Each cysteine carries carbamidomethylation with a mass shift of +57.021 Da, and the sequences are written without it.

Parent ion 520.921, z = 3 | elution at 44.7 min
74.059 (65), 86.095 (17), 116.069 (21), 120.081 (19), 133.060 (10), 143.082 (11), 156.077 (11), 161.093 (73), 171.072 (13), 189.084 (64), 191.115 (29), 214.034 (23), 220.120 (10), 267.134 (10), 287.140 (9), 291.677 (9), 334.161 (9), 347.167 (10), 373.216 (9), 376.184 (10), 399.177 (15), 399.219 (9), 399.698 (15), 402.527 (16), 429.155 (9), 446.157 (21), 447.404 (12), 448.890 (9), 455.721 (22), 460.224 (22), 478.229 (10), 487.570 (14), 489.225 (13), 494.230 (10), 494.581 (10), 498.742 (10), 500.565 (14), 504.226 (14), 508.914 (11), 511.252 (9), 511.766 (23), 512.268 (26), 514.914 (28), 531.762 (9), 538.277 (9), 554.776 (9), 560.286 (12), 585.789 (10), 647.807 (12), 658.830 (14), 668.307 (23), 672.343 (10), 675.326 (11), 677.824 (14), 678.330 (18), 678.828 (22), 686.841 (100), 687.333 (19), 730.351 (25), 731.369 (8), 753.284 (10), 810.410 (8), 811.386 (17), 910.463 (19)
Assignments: a1 = 74.059; L/I immonium = 86.095; F immonium = 120.081; a2 = 161.093; b2 = 189.084; y2 = 267.134; y9++ = 512.268; precursor-H2O+++ = 514.914; y5 = 560.286; b12++ = 647.807; y12-H2O++ = 677.824; y12-NH3++ = 678.330; y12-NH3++ M+1 = 678.828; y12++ = 686.841; y13++ = 730.351; y7 = 811.386; y8 = 910.463
Sequence: TSGEYLVHNGVHTF
Assignment confidence: 99%
Mods: none | Formula: C70H101N19O22 | Calculated monoisotopic mass: 1559.7369 Da | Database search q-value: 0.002 | Observed mass: 1559.741 Da

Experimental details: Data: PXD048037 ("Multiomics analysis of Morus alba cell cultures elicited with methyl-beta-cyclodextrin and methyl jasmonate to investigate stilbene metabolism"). Taxon: Morus alba. Morus alba cell suspension cultures were elicited with methyl-beta-cyclodextrin plus methyl jasmonate to study stilbene biosynthesis. Elicited and control cultures were sampled over a time course, and label-free proteomics was run at 24, 48 and 72 hours alongside RNA-seq used to reannotate the genome. Conditions of this sample: material: suspension culture cells; extract: total protein, phenol extraction, tryptic digest; time: 48 h. Proteolysis: trypsin. Spectra were recorded on 6550 iFunnel Q-TOF LC/MS using CID fragmentation.